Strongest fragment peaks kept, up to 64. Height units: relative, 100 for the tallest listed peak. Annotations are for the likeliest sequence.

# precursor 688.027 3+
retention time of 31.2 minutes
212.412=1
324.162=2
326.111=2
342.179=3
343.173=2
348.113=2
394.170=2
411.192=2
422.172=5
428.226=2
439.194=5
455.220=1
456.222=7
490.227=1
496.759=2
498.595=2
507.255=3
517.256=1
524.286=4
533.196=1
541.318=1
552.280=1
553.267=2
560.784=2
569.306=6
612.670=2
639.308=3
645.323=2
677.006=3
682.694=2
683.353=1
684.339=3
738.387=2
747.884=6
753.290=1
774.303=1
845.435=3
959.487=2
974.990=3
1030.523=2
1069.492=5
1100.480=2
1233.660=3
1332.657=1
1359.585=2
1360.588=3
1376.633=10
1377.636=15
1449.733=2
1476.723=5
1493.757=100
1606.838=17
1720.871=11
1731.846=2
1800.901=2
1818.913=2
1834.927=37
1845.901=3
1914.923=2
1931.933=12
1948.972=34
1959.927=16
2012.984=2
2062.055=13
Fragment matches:
ion	m/z
b3-H2O	324.162
b3	342.179
a4	428.226
b4-NH3	439.194
b4	456.222
b5-NH3	552.280
y9++	560.784
b5	569.306
y12-H2O++	738.387
y16++	974.990
y10	1233.660
y12-NH3	1476.723
y12	1493.757
y13	1606.838
y14	1720.871
y15	1834.927
y16-NH3	1931.933
y16	1948.972
parent	2062.055
Top hit: INNNLPYIESERETTIR
Certainty: highly likely, 90%
Runners-up: -
Calculated mass: 2061.0491 Da
Matched intensity: 66%
Bond coverage: 7 of 16
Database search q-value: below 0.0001
From protein: DUF4272 domain-containing protein (Fjoh_4073, A5FCI8)
Order taken from the database: P6-Y7, E9-R17

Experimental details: The sample analysed here came from Flavobacterium johnsoniae. Cleavage enzyme: trypsin. The instrument in this experiment was timsTOF Pro.